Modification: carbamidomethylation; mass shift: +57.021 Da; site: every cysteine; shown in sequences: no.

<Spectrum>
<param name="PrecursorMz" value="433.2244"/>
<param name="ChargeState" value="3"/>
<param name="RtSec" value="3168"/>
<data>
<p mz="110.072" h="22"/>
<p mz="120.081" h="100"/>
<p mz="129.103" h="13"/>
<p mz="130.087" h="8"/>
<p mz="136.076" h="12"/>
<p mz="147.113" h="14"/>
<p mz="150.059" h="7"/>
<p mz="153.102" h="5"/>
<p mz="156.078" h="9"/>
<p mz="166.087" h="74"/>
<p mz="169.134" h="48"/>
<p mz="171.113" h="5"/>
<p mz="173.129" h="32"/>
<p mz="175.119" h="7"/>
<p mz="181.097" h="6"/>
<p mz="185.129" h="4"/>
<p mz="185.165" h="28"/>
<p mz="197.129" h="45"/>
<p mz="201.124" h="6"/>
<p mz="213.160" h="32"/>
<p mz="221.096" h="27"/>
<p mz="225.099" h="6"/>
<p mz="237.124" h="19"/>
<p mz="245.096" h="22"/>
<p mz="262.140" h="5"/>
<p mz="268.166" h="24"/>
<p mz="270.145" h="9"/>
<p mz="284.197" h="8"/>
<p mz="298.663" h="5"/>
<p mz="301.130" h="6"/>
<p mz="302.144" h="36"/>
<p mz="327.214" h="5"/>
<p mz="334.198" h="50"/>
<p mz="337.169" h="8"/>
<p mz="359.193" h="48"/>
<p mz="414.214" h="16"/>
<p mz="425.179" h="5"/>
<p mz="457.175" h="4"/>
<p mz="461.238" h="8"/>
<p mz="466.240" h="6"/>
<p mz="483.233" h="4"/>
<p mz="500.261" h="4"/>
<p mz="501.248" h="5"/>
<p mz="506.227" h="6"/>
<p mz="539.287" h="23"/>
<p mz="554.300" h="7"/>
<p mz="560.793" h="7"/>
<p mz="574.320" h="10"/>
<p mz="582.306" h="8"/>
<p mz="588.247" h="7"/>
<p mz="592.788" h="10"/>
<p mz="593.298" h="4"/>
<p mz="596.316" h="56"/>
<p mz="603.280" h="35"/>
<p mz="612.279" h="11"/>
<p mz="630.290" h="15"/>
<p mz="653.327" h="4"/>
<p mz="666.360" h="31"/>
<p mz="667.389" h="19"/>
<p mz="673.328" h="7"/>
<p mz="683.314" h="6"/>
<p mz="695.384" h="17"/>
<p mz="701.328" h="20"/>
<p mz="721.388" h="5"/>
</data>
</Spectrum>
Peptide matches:
  LGRPDGVPM[+15.9949]PDK (probable, 95%)
PTMs: oxidation on M9; Elemental formula: C55H92N16O18S; Mass error: +1.3 ppm; Cleavages seen: 9 of 11; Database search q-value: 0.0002; Measured neutral mass: 1296.651 Da; Peptide ends: one end was not made by the enzyme; Stretches of unproven order: P4-G6
Marked peaks: 129.10: y1-H2O+ | 130.09: y1-NH3+ | 147.11: y1+ | 153.10: b2-H2O+ | 171.11: b2+ | 262.14: y2+ | 270.15: y5-CH4SO++ | 298.66: b6++ | 302.14: y5++ | 327.21: b3+ | 359.19: y3+ | 457.18: internal PM[+15.9949]PD | 461.24: b9-H2O++ | 506.23: y4+ | 539.29: y5-CH4SO+ | 560.79: y11-CH4SO++ | 592.79: y11++ | 596.32: b6+ | 603.28: y5+ | 667.39: a7+ | 695.38: b7+

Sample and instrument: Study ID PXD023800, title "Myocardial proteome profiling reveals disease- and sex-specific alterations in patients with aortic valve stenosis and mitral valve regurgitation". Taxonomy: Homo sapiens. Recorded for this sample: run type: pooled QC; method: Q Exactive HF-X, label-free data-dependent acquisition, unfractionated. The digestion used trypsin. The technique used to fragment the peptides was HCD.